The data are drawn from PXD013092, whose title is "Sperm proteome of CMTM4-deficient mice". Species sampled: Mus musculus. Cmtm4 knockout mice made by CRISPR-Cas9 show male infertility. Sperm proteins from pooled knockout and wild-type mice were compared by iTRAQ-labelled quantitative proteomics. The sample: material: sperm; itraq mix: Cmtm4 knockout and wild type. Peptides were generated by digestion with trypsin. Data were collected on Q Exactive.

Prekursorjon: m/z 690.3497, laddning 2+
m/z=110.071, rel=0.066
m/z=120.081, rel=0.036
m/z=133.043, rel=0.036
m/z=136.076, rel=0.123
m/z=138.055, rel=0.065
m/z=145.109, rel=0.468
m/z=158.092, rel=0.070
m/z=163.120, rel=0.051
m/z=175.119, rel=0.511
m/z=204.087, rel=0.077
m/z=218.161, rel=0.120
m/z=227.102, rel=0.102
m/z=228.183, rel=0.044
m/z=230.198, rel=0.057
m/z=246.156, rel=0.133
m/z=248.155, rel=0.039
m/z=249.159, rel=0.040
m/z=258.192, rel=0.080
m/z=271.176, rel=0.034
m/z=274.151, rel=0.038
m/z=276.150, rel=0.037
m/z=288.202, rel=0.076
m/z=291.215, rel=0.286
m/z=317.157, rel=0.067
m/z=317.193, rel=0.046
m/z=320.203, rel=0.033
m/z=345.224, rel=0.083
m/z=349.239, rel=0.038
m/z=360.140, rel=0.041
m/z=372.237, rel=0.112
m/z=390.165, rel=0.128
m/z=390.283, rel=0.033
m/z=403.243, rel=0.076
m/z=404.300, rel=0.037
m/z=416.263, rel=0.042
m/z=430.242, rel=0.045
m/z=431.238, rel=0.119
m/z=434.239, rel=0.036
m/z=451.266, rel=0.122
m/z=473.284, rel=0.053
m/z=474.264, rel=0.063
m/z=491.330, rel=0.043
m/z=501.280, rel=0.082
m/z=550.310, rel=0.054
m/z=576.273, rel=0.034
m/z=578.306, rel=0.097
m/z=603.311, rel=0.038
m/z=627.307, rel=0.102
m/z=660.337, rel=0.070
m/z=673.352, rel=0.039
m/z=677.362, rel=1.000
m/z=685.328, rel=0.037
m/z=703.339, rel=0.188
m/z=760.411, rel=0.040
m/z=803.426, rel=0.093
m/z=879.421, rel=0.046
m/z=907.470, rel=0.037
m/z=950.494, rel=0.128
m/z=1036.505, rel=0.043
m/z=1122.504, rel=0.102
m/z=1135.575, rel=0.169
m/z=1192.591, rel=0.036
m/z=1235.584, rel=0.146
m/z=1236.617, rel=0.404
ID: [+144.1021]-INESDPEYLR (confidence 0.99)
Modifications: an iTRAQ 4-plex tag on the N-terminus | Theoretical neutral mass: 1378.6850 Da | Share of listed intensity explained: 51% | Bonds covered: 7 of 9 | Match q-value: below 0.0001 | Taxon: Mus musculus | Observed mass: 1378.685 Da | Residues whose order the peaks leave open: S4-D5, P6-E7
Matched peaks:
imm(Y)	136.076
cleaved tag	145.109
y1-NH3	158.092
y1	175.119
internal PE	227.102
a1	230.198
b1	258.192
y2-NH3	271.176
y2	288.202
b2	372.237
internal PEY	390.165
y3-NH3	434.239
y3	451.266
a3	473.284
b3	501.280
y5-NH3	660.337
y5	677.362
b5-H2O	685.328
b5	703.339
y7	879.421
y9	1122.504